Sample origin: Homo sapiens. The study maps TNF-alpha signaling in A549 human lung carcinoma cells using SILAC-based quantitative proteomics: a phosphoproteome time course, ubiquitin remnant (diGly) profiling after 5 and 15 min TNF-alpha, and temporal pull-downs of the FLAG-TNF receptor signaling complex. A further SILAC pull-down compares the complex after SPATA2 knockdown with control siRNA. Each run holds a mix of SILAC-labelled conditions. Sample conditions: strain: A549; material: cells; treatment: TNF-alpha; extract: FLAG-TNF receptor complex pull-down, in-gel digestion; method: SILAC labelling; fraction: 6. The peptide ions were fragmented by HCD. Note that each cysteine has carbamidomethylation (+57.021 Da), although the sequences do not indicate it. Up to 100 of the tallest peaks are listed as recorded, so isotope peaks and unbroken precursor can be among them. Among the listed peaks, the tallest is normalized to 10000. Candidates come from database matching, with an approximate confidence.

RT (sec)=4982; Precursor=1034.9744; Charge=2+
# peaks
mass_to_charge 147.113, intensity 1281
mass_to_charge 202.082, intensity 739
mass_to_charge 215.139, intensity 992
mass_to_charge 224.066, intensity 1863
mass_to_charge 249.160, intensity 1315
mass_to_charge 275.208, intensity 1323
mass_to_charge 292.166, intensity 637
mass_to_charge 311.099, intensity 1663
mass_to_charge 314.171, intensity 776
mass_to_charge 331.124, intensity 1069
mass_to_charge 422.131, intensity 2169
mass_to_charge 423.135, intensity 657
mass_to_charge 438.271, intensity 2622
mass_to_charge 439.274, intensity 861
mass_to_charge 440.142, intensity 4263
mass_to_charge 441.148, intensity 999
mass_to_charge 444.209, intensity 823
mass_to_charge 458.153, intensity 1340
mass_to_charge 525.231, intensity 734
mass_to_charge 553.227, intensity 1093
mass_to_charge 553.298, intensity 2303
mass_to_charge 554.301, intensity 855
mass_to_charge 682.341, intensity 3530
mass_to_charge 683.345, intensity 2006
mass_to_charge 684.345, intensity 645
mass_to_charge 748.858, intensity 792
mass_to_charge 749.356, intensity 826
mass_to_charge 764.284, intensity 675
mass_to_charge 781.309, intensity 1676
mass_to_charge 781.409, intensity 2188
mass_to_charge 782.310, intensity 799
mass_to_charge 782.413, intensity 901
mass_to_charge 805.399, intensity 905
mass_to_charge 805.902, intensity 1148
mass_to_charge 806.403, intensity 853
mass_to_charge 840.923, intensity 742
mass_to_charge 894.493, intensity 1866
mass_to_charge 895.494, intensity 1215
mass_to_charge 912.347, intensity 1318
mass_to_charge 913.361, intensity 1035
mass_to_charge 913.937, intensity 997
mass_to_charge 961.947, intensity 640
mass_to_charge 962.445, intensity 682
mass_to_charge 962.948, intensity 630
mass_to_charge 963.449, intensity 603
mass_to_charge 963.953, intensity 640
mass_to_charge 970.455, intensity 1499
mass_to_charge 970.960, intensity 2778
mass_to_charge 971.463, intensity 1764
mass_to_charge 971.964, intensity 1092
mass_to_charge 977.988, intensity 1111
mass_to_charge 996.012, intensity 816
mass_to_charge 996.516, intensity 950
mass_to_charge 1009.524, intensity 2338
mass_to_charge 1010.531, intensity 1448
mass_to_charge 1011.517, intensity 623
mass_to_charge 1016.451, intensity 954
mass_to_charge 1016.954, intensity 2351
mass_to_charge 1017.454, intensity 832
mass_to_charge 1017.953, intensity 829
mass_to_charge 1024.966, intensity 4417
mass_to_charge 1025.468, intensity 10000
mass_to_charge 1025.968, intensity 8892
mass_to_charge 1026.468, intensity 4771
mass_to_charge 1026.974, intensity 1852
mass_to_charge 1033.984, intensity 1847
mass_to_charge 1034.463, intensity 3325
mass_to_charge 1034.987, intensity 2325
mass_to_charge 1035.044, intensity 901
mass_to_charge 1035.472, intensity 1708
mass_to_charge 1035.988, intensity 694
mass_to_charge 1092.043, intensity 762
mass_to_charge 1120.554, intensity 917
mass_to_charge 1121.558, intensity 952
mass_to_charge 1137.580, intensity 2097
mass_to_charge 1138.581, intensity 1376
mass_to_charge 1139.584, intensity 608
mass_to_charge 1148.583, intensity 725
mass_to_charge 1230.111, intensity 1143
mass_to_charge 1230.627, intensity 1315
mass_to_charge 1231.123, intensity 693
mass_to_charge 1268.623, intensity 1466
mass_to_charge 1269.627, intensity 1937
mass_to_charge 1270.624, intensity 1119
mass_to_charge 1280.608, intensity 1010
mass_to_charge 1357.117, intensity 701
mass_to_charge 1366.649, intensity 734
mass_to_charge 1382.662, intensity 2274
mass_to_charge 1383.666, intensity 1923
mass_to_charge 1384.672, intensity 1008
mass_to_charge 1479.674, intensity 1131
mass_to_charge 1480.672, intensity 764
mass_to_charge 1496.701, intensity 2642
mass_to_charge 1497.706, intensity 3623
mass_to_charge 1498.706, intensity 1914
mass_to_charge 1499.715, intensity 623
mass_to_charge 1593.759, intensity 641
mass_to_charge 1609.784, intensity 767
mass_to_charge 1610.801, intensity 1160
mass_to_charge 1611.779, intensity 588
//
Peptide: Q(deam)NSELNNMQDLVEDYKK
Probability correct: 0.90
Other possibilities: n/a
Theoretical neutral mass: 2067.9419 Da
From protein: Keratin, type II cytoskeletal 2 epidermal (KRT2, P35908)
Species: Homo sapiens
Observed mass: 2067.934 Da
Marked peaks: [(147.113, "y1"), (275.208, "y2"), (438.271, "y3"), (553.298, "y4"), (682.341, "y5"), (781.409, "y6"), (894.493, "y7"), (1009.524, "y8"), (1137.580, "y9"), (1268.623, "y10"), (1382.662, "y11"), (1496.701, "y12"), (748.858, "y12++"), (1609.784, "y13"), (805.399, "y13++"), (970.455, "y16++"), (331.124, "b3"), (1120.554, "y9-NH3"), (1479.674, "y12-NH3"), (961.947, "y16-NH3++"), (444.209, "internal-NSEL"), (439.274, "y3 isotope"), (554.301, "y4 isotope"), (683.345, "y5 isotope"), (684.345, "y5 2nd isotope"), (749.356, "y12++ isotope"), (782.413, "y6 isotope"), (805.902, "y13++ isotope"), (806.403, "y13++ 2nd isotope"), (895.494, "y7 isotope"), (962.445, "y16-NH3++ isotope"), (962.948, "y16-NH3++ 2nd isotope"), (963.449, "y16-NH3++ 3rd isotope"), (970.960, "y16++ isotope"), (971.463, "y16++ 2nd isotope"), (971.964, "y16++ 3rd isotope"), (1010.531, "y8 isotope"), (1121.558, "y9-NH3 isotope"), (1138.581, "y9 isotope"), (1139.584, "y9 2nd isotope"), (1269.627, "y10 isotope"), (1270.624, "y10 2nd isotope"), (1383.666, "y11 isotope"), (1384.672, "y11 2nd isotope"), (1480.672, "y12-NH3 isotope"), (1497.706, "y12 isotope"), (1498.706, "y12 2nd isotope"), (1499.715, "y12 3rd isotope"), (1610.801, "y13 isotope")]